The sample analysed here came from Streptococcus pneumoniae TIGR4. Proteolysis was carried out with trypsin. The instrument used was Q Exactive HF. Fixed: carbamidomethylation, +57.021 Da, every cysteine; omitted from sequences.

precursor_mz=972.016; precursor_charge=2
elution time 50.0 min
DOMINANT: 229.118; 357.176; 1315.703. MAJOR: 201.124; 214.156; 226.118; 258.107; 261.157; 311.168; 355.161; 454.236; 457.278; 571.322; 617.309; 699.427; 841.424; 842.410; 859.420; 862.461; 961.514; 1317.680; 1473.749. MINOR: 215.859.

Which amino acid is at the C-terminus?
Lysine (K)

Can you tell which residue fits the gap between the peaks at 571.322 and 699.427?
Spacing 128.105 -> lysine (K), residue mass 128.095.

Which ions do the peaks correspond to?
357.18,b3
1315.70,y11
229.12,b2
457.28,y4
1473.75,y13
261.16,y2
355.16,PQE internal
226.12,PQ internal
258.11,EQ internal
201.12,a2
571.32,y5
699.43,y6

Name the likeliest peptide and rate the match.
VEQIGTPQEVYKNPVNK
Match confidence: confident, 99%